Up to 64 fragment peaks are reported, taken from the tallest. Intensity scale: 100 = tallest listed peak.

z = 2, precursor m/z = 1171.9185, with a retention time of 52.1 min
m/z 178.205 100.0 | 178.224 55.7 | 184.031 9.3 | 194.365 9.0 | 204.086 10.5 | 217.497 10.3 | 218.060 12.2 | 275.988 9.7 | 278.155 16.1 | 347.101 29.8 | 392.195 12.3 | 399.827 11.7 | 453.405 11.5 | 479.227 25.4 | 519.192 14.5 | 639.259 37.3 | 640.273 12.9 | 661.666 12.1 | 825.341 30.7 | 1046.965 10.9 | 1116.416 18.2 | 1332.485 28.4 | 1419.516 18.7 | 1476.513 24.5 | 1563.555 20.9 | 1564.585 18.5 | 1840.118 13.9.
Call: TAC[+57.0215]GEC[+57.0215]TSGSSEC[+57.0215]MWC[+57.0215]SNMK
Reliability: 99%
Close rivals: none
Mods: carbamidomethylation on C3, carbamidomethylation on C6, carbamidomethylation on C13 and carbamidomethylation on C16
Molecular formula: C88H139N27O36S6
Theoretical neutral mass: 2341.8200 Da
Mass error: +1.0 ppm
Bonds covered: 11 of 19
Observed mass: 2341.822 Da
Identified fragments:
m/z 178.205 100.0 "n/a" | 178.224 55.7 "n/a" | 184.031 9.3 "n/a" | 194.365 9.0 "n/a" | 204.086 10.5 "n/a" | 217.497 10.3 "n/a" | 218.060 12.2 "internal C[+57.0215]G" | 275.988 9.7 "n/a" | 278.155 16.1 "y(2)+" | 347.101 29.8 "internal C[+57.0215]GE" | 392.195 12.3 "y(3)+" | 399.827 11.7 "n/a" | 453.405 11.5 "n/a" | 479.227 25.4 "y(4)+" | 519.192 14.5 "b(5)+" | 639.259 37.3 "y(5)+" | 640.273 12.9 "n/a" | 661.666 12.1 "n/a" | 825.341 30.7 "y(6)+" | 1046.965 10.9 "n/a" | 1116.416 18.2 "y(8)+" | 1332.485 28.4 "y(10)+" | 1419.516 18.7 "y(11)+" | 1476.513 24.5 "y(12)+" | 1563.555 20.9 "y(13)+" | 1564.585 18.5 "n/a" | 1840.118 13.9 "n/a".

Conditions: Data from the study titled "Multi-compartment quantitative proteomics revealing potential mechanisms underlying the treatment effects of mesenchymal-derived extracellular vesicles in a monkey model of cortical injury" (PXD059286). The sample derives from Macaca mulatta. High Select depletion of abundant plasma proteins, detergent-cocktail extraction, precipitation and on-pellet trypsin digestion (SEPOD); nano-LC on 65 cm CSH C18 column, 180 min gradient, Orbitrap Fusion Lumos DDA, 240k MS1, HCD MS2 in Orbitrap. Sample conditions: material: depleted plasma; health: cortical injury of primary motor cortex; time: 14 days after injury (before second infusion). Protease for the digest: trypsin. MS2 spectra: HCD, acquired on Orbitrap Fusion Lumos.